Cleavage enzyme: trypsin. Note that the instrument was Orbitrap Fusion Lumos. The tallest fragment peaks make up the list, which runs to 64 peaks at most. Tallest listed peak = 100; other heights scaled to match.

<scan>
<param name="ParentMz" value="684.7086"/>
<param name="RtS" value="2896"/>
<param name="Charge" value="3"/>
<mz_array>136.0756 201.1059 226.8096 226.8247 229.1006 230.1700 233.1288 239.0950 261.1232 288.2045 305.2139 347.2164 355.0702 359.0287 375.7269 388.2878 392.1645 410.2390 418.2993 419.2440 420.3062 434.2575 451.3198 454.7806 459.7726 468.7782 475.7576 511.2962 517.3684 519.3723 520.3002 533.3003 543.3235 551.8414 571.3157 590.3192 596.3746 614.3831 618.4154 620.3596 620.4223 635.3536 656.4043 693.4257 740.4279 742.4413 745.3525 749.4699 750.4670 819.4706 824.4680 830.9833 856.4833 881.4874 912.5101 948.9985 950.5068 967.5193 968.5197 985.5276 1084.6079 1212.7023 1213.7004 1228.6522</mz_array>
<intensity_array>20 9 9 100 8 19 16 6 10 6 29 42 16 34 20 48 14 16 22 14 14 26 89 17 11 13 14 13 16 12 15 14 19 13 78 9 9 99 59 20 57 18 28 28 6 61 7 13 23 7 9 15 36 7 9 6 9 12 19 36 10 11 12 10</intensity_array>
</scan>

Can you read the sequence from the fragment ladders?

The precursor at m/z 684.7086 with charge 3+ has a neutral mass of 2051.104 Da.

With water plus a proton (19.018) as the starting point, the y ladder from the C-terminus reads:
y1 451.3198: +432.3020 = K(+304.21)
y2 614.3831: +163.0633 = Y
y 742.4413: +128.0582 = a gap, perhaps Q, or A + G
y 856.4833: +114.0420 = N
y 985.5276: +129.0443 = E
y 1228.6522: +243.1246 = a gap, perhaps R + S
Going from the last y ion to the whole peptide (MH+): 823.46 = an unresolved gap

b ladder as read from the N-terminus, with a proton (1.007) as the base:
b2 229.1006: +228.0933 = a gap, perhaps D + L/I, or E + V, or M + P, or N + N
b3 392.1645: +163.0639 = Y
b4 824.4680: +432.3035 = K(+304.21)
b5 881.4874: +57.0194 = G
b6 968.5197: +87.0323 = S

The complement of y 985.5276 lies 99.07 from b 968.5197: V

Putting the steps together: [gap 228.0933]YK[+304.2071]GSVEN[gap 128.0582]YK[+304.2071]. This is not a full sequence.

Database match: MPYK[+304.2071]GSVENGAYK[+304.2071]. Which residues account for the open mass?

228.0933 = MP (calculated 228.093)
128.0582 = GA (calculated 128.059)
Total: 2051.101 Da calculated, 2051.104 Da from the precursor.

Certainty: very strong
Annotated peaks: y1 +K[+304.2071] 451.3198, y2 +Y 614.3831, y4 +GA 742.4413, y5 +N 856.4833, y6 +E 985.5276, y9 +GSV 1228.6522, y10^2 +K[+304.2071] 830.9833, y11^2 +Y 912.5101, b2 +MP 229.1006, b3 +Y 392.1645, b4 +K[+304.2071] 824.4680, b5 +G 881.4874, b6 +S 968.5197, y2-H2O 596.3746, y6-H2O 967.5193, b6-H2O 950.5068, b6-H2O^2 475.7576, a2 201.1059, int PYK[+304.2071] 693.4257, int YK[+304.2071]GS 740.4279, immonium Y 136.0756, whole tag 305.2139